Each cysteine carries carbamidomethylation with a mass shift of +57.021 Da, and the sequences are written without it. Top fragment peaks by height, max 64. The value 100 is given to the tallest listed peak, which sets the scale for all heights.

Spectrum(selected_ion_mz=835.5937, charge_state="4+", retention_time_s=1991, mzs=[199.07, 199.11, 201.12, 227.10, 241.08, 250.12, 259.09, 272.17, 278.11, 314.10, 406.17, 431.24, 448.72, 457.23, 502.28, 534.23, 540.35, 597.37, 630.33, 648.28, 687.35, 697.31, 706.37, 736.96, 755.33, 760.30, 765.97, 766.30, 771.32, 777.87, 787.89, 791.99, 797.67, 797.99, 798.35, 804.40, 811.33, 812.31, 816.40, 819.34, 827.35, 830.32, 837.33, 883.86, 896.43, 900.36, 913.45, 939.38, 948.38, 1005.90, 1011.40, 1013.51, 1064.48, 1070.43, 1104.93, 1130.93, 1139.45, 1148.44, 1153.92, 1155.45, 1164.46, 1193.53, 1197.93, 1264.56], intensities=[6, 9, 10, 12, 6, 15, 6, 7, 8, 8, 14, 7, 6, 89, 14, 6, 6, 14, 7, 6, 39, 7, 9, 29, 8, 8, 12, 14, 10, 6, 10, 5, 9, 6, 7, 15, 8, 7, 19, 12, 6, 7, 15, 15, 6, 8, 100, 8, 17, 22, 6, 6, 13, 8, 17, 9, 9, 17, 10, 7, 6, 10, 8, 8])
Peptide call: HPSNMMSKLSSEDEEEDEAEDDQSEASGKK (90%)
Modified residues: none; Molecular formula: C131H207N37O61S2; Monoisotopic mass: 3338.3675 Da; Share of listed intensity explained: 20%; Source protein: Neuroguidin (NGDN, Q8NEJ9); Position in protein: 133-162; Taxon: Homo sapiens; Precursor neutral mass: 3338.346 Da
Identified fragments:
706.37	y7
1064.48	y10 +DDQ
1193.53	y11 +E
1264.56	y12 +A
697.31	y13++ +E
819.34	y15++ +ED
883.86	y16++ +E
948.38	y17++ +E
1005.90	y18++ +D
1070.43	y19++ +E
939.38	y17-H2O++
1104.93	y20-H2O++
1148.44	y21-H2O++

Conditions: The sample was taken from Homo sapiens. Sample conditions: strain: HCT116; material: cultured cells; health: colorectal cancer; extract: HAMMOC TiO2 phosphopeptide enrichment; method: single-shot label-free LC-MS/MS, Q Exactive; peptide input: 500 µg. Peptides were fragmented with HCD.